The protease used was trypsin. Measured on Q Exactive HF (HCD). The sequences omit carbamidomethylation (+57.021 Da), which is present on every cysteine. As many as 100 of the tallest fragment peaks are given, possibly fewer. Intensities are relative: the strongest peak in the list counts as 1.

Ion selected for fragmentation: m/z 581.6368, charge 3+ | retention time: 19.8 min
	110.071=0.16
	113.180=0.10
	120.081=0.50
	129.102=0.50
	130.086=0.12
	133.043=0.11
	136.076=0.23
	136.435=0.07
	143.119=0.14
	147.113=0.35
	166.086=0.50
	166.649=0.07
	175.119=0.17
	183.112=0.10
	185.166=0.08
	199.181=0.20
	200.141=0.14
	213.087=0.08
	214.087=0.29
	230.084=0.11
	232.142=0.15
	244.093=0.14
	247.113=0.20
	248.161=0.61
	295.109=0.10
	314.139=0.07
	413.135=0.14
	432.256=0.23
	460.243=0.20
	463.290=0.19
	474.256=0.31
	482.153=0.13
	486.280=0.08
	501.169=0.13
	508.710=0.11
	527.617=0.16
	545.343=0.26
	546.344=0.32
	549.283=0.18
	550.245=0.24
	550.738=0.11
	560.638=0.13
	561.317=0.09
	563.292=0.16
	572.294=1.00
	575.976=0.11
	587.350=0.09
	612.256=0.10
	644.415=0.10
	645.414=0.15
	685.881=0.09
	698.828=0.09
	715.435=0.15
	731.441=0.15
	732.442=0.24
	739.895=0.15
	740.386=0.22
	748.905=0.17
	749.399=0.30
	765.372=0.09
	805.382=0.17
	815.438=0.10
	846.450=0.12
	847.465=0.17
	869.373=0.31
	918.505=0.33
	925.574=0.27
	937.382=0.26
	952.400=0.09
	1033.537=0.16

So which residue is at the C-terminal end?
That is lysine (K).

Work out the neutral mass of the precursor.
Take the m/z, subtract 1.00728, multiply what remains by 3, and you get 1741.889 Da.

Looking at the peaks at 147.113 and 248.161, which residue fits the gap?
Subtraction gives 101.048, which matches the residue mass of threonine (T) (101.048).

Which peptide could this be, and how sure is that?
{"VM[+15.9949]QEEGQPLKLPETK": 0.99}

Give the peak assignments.
y1 +K 147.113
y2 +T 248.161
y4 +PE 474.256
y6 +KL 715.435
y8 +PL 925.574
y8++ 463.290
y13++ 748.905
b2 +VM[+15.9949] 247.113
y1-H2O 129.102
y1-NH3 130.086
y13-H2O++ 739.895
y13-NH3++ 740.386
b2-CH4SO 183.112
Likely interfering peptide: QDADSVITVGR/2 at m/z 580.80, with y1 175.119, y2 232.142, b2 244.093, y4 432.256, y5 545.343, y6 644.415, y7 731.441